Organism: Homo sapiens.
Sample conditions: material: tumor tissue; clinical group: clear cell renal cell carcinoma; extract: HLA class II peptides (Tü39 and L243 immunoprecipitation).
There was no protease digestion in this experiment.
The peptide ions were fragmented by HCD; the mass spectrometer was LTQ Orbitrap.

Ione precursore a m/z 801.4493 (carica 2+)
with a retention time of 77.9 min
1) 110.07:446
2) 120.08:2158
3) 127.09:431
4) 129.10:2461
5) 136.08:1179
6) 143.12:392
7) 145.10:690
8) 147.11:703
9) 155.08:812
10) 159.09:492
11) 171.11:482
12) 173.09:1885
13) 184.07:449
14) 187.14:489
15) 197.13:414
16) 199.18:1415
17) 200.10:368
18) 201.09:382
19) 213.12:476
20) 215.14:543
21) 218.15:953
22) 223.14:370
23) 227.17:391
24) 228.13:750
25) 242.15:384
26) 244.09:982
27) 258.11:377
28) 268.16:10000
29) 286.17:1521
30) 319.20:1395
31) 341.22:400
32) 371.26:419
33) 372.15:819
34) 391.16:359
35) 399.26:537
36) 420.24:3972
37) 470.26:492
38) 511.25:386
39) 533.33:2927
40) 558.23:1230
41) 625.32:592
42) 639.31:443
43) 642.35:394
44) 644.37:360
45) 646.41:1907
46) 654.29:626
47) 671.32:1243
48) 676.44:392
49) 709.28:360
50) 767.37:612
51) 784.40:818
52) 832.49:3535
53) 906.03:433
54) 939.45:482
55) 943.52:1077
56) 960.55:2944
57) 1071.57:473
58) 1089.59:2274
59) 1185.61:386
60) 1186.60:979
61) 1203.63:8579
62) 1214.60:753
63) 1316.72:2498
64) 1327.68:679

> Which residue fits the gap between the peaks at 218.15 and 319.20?
Spacing 101.05 -> threonine (T), residue mass 101.05.

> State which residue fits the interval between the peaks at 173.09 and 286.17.
gap=113.08; residue=leucine or isoleucine (L/I); residue mass=113.08

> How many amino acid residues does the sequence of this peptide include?
It contains 14 residues.

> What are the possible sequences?
1. ATLINEQWLLTTAK (99%)

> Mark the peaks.
| m/z | ion |
|---|---|
| 129.10 | y1-H2O |
| 145.10 | a2 |
| 147.11 | y1 |
| 155.08 | b2-H2O |
| 159.09 | W immonium |
| 173.09 | b2 |
| 187.14 | int TL-CO |
| 197.13 | int TL-H2O |
| 199.18 | int LI-CO |
| 215.14 | int TL |
| 218.15 | y2 |
| 227.17 | int LI |
| 228.13 | int IN |
| 244.09 | int NE |
| 258.11 | int EQ |
| 268.16 | b3-H2O |
| 286.17 | b3 |
| 319.20 | y3 |
| 341.22 | int LIN |
| 371.26 | a4 |
| 372.15 | int NEQ |
| 399.26 | b4 |
| 420.24 | y4 |
| 470.26 | int LINE |
| 533.33 | y5 |
| 558.23 | int NEQW |
| 625.32 | b6-NH3 |
| 646.41 | y6 |
| 832.49 | y7 |
| 939.45 | b8-NH3 |
| 943.52 | y8-NH3 |
| 960.55 | y8 |
| 1071.57 | y9-H2O |
| 1089.59 | y9 |
| 1185.61 | y10-H2O |
| 1186.60 | y10-NH3 |
| 1203.63 | y10 |
| 1316.72 | y11 |

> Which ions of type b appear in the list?
b2, b3 and b4.

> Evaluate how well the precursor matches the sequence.
The calculated m/z equals 801.4485; accordingly, the error equals +1.0 ppm.